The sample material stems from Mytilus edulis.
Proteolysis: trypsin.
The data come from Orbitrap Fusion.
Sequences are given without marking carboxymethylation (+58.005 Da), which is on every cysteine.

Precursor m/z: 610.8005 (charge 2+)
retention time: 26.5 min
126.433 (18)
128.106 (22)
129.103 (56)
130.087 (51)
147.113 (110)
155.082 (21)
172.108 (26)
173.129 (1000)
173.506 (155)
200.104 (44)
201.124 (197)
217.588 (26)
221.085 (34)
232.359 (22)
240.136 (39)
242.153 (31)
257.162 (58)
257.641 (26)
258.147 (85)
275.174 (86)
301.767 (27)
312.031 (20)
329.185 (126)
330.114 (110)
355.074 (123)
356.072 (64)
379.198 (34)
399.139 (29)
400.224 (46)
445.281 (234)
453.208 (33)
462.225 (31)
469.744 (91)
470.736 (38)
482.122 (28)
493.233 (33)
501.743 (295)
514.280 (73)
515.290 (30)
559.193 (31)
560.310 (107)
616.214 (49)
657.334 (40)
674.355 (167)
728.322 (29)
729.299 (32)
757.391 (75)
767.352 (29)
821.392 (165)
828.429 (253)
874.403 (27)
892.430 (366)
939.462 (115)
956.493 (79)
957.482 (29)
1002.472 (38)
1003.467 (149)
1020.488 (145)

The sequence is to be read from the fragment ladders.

The 2+ precursor at m/z 610.8005 corresponds to a neutral mass of 1219.586 Da.

y-ion ladder, read starting at the C-terminus, from H2O plus a proton (19.018):
y1 147.113: +128.095 = K
y2 275.174: +128.061 = Q
y4 445.281: +170.107 = maybe A + V, or G + L/I; order not shown
y5 560.310: +115.029 = D
y6 674.355: +114.045 = N
y7 821.392: +147.037 = M(+15.99)
y8 892.430: +71.038 = A
y9 1020.488: +128.058 = Q
The whole peptide (MH+) lies 200.11 above the last y ion, matching maybe L/I + S, or T + V; order not shown

b ions: N-terminus first, starting mass one proton (1.007):
b2 201.124: +200.117 = maybe L/I + S, or T + V; order not shown
b3 329.185: +128.061 = Q
b4 400.224: +71.039 = A

The steps fix [200.117]QAM[Oxidation]ND[170.107]QK, where a mass stands for residues that they leave open.

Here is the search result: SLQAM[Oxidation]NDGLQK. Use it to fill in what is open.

SL accounts for the 200.117 gap (calc. 200.116).
GL accounts for the 170.107 gap (calc. 170.106).
The peptide's calculated mass is 1219.587 Da.

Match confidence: firm, 99%
Interpreted peaks: y1-H2O (129.103); y1-NH3 (130.087); y1 (147.113); internal QA-CO (172.108); a2 (173.129); internal QA (200.104); b2 (201.124); internal LQ (242.153); y2-H2O (257.162); y2-NH3 (258.147); y2 (275.174); b3 (329.185); b4 (400.224); y4 (445.281); y9-H2O++ (501.743); y5 (560.310); y6-NH3 (657.334); y6 (674.355); y7-CH4SO (757.391); y7 (821.392); y8-CH4SO (828.429); y8 (892.430); y9-CH4SO (956.493); y9-H2O (1002.472); y9-NH3 (1003.467); y9 (1020.488)